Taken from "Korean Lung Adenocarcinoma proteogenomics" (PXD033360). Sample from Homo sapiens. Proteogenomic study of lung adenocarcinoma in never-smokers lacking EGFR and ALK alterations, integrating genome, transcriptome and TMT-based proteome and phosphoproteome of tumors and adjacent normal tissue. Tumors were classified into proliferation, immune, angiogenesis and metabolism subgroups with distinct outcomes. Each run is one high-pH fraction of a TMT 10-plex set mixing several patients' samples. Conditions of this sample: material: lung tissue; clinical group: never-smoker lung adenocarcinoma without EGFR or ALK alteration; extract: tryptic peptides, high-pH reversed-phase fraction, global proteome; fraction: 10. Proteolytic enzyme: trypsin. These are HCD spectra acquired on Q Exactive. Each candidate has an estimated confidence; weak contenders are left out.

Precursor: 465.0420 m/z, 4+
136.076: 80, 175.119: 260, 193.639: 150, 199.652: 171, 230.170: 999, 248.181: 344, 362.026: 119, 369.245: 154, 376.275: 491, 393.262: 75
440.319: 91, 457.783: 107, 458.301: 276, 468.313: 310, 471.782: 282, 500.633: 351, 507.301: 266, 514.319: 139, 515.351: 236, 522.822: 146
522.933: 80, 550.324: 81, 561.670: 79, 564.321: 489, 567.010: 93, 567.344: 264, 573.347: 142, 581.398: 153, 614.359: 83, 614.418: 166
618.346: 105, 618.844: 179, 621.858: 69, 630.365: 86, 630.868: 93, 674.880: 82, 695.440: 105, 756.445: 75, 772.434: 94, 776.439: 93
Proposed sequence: [TMT6plex]-RVLNTEANVVRK[TMT6plex]
Confidence: 99%
Elemental formula: C75[13C]8H147N23[15N]2O22 | Monoisotopic mass: 1856.1362 Da | Share of listed intensity explained: 58% | Cleavages seen: 8 of 11 | Protein match: Sulfhydryl oxidase 1 (QSOX1, O00391) | Position in protein: 217-228 | Organism: Homo sapiens
Labelled peaks:
193.639: b1(2+)
230.170: cleaved tag
376.275: y1
458.301: y6(2+)
468.313: b2-NH3
471.782: b6(2+)
507.301: b7(2+)
515.351: y2-NH3
522.822: y7(2+)
564.321: b8(2+)
573.347: y8(2+)
581.398: b3-NH3
614.418: y3-NH3
621.858: y9-NH3(2+)
630.365: y9(2+)
630.868: y9(2+) M+1
695.440: b4-NH3